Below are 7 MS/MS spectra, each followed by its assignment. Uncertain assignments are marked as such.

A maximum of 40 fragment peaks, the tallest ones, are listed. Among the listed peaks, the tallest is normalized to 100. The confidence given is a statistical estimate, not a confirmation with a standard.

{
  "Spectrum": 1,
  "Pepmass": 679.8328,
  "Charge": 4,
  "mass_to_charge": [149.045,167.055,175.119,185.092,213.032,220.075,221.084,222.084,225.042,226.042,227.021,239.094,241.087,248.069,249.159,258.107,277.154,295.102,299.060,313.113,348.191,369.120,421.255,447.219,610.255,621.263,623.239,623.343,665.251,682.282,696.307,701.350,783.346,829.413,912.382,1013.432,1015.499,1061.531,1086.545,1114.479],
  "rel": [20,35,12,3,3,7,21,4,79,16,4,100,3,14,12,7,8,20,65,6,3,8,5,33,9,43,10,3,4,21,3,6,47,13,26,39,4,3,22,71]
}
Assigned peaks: no assignments
Match: none found

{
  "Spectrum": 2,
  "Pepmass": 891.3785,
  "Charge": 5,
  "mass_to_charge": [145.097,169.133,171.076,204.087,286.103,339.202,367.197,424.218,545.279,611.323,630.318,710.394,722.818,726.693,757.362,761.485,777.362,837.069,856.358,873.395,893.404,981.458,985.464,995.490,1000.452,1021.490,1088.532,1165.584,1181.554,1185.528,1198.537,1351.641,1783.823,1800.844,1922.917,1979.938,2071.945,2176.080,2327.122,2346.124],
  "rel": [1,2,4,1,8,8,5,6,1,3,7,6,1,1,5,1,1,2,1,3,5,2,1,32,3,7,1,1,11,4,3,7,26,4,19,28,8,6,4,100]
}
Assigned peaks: no assignments
Match: no peptide assigned

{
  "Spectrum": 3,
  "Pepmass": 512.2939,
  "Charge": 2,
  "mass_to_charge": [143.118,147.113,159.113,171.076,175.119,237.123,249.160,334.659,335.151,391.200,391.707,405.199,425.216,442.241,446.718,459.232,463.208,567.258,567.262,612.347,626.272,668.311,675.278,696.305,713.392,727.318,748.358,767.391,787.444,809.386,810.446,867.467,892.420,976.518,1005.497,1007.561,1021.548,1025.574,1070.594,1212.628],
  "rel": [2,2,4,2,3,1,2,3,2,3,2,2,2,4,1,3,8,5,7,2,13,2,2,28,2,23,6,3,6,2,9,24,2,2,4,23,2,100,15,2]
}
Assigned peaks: no assignments
Match: no confident match

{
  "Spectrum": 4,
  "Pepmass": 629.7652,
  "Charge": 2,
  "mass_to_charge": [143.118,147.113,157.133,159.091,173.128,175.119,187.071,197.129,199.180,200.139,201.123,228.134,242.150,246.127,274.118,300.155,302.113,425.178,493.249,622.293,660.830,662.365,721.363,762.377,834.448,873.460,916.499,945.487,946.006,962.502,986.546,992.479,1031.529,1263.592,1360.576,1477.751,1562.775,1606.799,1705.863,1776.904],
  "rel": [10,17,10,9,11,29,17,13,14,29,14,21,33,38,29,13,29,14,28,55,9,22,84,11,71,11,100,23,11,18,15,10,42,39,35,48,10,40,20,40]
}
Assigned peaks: no assignments
Match: unassigned

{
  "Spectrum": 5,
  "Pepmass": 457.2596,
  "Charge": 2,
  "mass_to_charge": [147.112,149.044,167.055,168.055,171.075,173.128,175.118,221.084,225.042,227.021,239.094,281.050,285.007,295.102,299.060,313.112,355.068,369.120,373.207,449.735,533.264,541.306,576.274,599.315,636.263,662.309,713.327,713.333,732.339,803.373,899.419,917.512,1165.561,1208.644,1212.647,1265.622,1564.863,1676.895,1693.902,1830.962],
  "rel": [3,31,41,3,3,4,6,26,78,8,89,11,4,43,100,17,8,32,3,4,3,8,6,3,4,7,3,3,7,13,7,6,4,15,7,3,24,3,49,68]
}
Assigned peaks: no assignments
Match: not identified

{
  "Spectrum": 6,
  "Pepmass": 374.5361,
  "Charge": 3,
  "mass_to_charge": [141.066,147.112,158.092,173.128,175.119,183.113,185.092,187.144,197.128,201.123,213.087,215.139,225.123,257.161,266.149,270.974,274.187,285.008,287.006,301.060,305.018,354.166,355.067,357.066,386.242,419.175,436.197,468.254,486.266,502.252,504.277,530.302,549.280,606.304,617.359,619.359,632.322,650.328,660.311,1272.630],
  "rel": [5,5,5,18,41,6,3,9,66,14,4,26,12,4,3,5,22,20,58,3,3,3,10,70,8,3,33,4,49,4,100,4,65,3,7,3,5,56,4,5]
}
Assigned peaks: no assignments
Match: none found

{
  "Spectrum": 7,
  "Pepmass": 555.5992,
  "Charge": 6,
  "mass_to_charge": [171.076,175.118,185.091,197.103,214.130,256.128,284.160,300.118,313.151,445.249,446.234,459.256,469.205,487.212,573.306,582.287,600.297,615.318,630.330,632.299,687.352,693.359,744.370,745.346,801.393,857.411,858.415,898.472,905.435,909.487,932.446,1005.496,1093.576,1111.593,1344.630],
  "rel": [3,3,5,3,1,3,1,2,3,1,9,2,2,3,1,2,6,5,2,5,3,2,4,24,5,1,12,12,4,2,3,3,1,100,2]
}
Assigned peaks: no assignments
Match: not identified

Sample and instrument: The sample analysed here came from Homo sapiens. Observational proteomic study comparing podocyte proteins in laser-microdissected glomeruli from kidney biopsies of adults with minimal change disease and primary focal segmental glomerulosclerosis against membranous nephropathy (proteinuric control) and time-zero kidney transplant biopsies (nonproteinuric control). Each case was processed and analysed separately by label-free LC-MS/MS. Enzyme used for proteolysis: trypsin. Acquired on Q Exactive.